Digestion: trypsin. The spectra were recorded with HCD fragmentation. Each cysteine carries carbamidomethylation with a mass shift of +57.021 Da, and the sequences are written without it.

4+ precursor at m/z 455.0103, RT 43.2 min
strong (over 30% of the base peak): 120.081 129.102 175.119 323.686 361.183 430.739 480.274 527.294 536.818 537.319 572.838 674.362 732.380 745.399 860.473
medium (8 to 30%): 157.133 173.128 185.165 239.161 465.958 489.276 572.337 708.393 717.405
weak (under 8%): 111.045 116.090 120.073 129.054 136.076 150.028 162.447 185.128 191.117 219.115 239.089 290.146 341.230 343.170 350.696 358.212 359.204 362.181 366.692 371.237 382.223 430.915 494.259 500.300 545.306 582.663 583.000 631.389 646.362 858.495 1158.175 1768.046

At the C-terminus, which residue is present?
Arginine (R)

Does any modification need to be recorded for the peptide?
The answer is no.

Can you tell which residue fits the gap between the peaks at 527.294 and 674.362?
Taking the difference yields 147.068, in agreement with phenylalanine (F), residue mass 147.068.

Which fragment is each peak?
y1 +R (175.12), y2 +D (290.15), y3 +A (361.18), y4 +K (489.28), y6 +GW (732.38), y6++ (366.69), y7 +K (860.47), y7++ (430.74), y8++ +V (480.27), y9++ +L (536.82), y9+++ (358.21), y10++ +A (572.34), y11+++ +F (430.92), y15+++ (582.66), b2 +AI (185.13), b3 +R (341.23), b5 +AD (527.29), b6 +F (674.36), b7 +A (745.40), y3-H2O (343.17), a2 (157.13), a7 (717.41), internal-FA-CO (191.12), internal-FA (219.12), internal-KGWK (500.30), immonium F (120.08), y9++ M+1 (537.32), y10++ M+1 (572.84), y15+++ M+1 (583.00)

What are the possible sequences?
1. AIRADFALVKGWKADR, firm

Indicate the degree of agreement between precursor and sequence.
m/z (calc) = 455.0100; error = +0.7 ppm.

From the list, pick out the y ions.
y1, y2, y3, y4, y6, y7, y8, y9, y10, y11 and y15.

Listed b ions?
b2, b3, b5, b6 and b7.

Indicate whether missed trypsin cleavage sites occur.
3 (after R3, K10 and K13).